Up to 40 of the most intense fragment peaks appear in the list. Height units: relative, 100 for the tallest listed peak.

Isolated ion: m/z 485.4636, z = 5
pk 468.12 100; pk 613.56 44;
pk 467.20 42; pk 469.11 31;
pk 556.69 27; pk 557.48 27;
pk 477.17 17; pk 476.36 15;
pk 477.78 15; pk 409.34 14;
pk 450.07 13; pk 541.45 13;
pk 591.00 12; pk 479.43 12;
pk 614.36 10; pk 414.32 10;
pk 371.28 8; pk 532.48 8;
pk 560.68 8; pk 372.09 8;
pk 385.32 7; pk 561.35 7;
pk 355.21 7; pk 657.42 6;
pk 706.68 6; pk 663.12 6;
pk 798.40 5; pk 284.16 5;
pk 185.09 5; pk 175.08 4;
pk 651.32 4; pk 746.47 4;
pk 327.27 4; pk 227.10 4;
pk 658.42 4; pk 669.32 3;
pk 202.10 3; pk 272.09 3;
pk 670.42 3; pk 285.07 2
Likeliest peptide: IALQDKEITSVLSNLHES(fo)NKR, low, 45% or IALQDKEITSVLS(fo)NLHESNKR, very low, 25% or IALQDKEITSVLSNLHESNK(fo)R, very low, 10%
The peaks do not settle the modification site.
Measured neutral mass: 2422.282 Da
Marked peaks (top candidate):
175.08 → y1
185.09 → b2
409.34 → b4-NH3 or y10(3+)
532.48 → y4
541.45 → b5 or b10-H2O(2+)
556.69 → y9(2+)
591.00 → b11-H2O(2+)
613.56 → y10(2+)
651.32 → b6-H2O
663.12 → y11(2+)
669.32 → b6
706.68 → y12(2+)

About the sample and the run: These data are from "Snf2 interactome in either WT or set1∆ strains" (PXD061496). Origin (species): Saccharomyces cerevisiae. The study asks whether the histone H3K4 methyltransferase complex SET1C/COMPASS interacts with and methylates the SWI/SNF remodeler subunit Snf2 in vivo. GFP-tagged Snf2 was affinity-purified with GFP nanobodies from wild-type and set1 deletion yeast strains (three biological replicates each, plus untagged controls), and co-purifying proteins and modifications were identified by LC-MS/MS. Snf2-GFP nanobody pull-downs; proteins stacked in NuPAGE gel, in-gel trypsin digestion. Experimental condition: material: Snf2-GFP affinity purification; extract: GFP nanobody pull-down, in-gel trypsin digest. Digestion protease: trypsin. Instrument of acquisition: Orbitrap Fusion. Fragment m/z values are accurate only to about 0.5.